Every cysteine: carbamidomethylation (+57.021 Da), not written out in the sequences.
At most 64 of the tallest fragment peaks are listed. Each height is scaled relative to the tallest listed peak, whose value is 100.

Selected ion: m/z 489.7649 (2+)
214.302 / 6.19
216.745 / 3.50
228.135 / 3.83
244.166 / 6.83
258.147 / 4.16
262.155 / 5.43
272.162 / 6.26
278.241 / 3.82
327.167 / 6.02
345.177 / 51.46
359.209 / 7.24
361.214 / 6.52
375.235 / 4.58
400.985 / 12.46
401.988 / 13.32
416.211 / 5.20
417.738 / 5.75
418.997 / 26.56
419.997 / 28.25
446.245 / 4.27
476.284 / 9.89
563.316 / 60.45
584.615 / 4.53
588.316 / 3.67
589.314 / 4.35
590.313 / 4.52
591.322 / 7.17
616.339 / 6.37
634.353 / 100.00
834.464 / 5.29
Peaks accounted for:
- y2, 262.155
- y3, 375.235
- y4, 476.284
- y5, 563.316
- y6, 634.353
- y7, 834.464
- y7++, 417.738
- y8++, 446.245
- b3, 345.177
- b4, 416.211
- y6-H2O, 616.339
- b3-H2O, 327.167
- internal K[Lactyl]A-CO, 244.166
- internal GK[Lactyl], 258.147
- internal K[Lactyl]A, 272.162
Interpretation: SGK[Lactyl]ASTLSR (confidence 0.90)
Monoisotopic mass: 977.5142 Da; Backbone bonds with an ion: 7 of 8; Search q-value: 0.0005; Source protein: Zinc finger CCCH domain-containing protein 18 (ZC3H18, Q86VM9); Location: 919-927; Organism: Homo sapiens; Neutral mass: 977.515 Da; Residues the ladder does not order: S8-R9

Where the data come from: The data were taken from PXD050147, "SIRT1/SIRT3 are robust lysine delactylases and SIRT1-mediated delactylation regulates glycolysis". The sample material stems from Homo sapiens. Sample details: strain: HepG2; material: cells; health: hepatoblastoma; genotype: wild type; extract: lysine lactylation peptide enrichment (pan anti-Kla). The proteins were cleaved with trypsin. Peptides were fragmented with HCD and the spectra were recorded on Q Exactive HF.